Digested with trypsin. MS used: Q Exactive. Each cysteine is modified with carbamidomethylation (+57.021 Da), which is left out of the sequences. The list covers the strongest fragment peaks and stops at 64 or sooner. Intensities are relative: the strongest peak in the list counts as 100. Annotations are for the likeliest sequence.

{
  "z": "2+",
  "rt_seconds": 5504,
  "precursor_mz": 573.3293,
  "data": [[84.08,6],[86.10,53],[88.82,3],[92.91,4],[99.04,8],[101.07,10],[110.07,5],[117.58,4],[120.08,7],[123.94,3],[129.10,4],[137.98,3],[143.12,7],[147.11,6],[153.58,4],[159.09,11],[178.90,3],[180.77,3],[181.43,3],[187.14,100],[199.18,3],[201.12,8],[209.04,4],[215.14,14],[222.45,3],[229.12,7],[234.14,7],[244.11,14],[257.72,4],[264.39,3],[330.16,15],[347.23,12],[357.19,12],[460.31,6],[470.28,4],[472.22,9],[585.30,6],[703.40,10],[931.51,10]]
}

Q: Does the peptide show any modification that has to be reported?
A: No modification to report.

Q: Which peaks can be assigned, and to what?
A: a2 = 187.14; imm(L/I) = 86.10; b3 = 330.16; int. GW = 244.11; b2 = 215.14; int. IGW = 357.19; y3 = 347.23; imm(W) = 159.09; y8 = 931.51; y6 = 703.40; int. DIGW = 472.22; int. LS = 201.12; int. LD = 229.12; y2 = 234.14; y1 = 147.11; imm(K-NH3) = 84.08; y4 = 460.31; y1-H2O = 129.10

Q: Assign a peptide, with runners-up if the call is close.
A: TLDIGWLLSK (firm, 99%)

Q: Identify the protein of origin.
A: Thiopurine S-methyltransferase (tpm, A0A0K2GB89), residues 49 to 58.